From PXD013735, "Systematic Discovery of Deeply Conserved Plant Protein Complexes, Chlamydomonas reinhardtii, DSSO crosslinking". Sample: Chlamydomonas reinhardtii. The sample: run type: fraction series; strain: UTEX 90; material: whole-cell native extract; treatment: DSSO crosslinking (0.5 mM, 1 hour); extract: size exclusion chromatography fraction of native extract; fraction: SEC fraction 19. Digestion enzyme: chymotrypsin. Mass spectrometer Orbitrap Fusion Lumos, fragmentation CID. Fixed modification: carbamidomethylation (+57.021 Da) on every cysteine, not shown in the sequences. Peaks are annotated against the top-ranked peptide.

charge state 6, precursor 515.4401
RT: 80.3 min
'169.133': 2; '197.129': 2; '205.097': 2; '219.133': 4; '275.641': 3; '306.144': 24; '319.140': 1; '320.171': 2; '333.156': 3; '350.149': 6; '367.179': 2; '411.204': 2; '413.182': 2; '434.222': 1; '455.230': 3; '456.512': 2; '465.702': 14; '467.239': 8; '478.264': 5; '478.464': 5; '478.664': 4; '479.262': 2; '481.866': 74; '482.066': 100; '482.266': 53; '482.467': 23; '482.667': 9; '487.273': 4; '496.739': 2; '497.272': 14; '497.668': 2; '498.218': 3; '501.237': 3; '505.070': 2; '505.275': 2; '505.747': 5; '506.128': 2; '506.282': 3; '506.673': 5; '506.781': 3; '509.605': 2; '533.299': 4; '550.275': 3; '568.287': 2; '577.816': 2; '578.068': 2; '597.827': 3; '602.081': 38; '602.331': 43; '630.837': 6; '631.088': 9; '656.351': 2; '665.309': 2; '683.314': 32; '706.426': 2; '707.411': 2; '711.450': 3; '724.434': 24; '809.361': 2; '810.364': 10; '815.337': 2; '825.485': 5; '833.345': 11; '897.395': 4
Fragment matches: 434.222: y4; 320.171: b2 +RY; 467.239: b3 +F; 568.287: b4 +T; 683.314: b5 +D; 550.275: b4-H2O; 275.641: b4-H2O++; 665.309: b5-H2O; 333.156: b5-H2O++
Match: RYFTDPAERESVKKSIDAFVKSVTGEK
Match confidence: toss-up
Measured neutral mass: 3086.597 Da